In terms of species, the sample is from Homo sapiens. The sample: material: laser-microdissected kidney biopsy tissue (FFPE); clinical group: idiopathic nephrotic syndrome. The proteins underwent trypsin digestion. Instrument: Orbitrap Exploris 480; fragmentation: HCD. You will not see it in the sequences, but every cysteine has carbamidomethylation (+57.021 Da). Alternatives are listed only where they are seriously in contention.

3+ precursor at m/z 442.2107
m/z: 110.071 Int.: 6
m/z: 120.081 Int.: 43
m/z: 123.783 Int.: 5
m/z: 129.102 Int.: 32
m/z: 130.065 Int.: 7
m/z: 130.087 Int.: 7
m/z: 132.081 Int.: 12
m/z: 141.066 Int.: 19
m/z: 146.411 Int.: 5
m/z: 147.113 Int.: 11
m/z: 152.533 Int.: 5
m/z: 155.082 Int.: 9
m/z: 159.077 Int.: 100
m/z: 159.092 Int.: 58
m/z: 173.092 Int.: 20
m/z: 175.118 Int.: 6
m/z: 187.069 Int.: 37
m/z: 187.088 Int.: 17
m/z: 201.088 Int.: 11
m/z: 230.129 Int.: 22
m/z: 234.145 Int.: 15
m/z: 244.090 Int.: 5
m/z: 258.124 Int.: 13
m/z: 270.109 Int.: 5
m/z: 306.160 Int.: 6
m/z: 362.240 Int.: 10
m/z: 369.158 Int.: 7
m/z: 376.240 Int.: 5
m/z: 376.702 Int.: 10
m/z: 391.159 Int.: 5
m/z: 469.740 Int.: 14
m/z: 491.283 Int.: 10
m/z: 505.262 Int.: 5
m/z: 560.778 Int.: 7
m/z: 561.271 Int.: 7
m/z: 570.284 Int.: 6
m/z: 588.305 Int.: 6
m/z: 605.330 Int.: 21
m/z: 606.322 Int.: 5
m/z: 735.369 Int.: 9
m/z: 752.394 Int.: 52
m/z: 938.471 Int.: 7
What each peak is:
ion	m/z
y1	147.113
y2	234.145
y3	362.240
y4	491.283
y5	605.330
y6	752.394
y6++	376.702
y7	938.471
y7++	469.740
y8++	505.262
b2	187.069
y1-H2O	129.102
y1-NH3	130.087
y5-NH3	588.305
y6-NH3	735.369
y9-H2O++	560.778
y9-NH3++	561.271
a2	159.077
int AE-CO	173.092
int AE	201.088
int AW-CO	230.129
int AW	258.124
int FNE	391.159
Imm-F	120.081
Imm-W	159.092
Possible identities:
1) DAEAWFNEKSK: 99%
Elemental formula: C59H85N15O20; Error: +0.6 ppm; Explained intensity: 80%; Backbone bonds with an ion: 9 of 10; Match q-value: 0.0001; Protein's organism: Homo sapiens; Observed mass: 1323.610 Da; Stretches of unproven order: D1-A2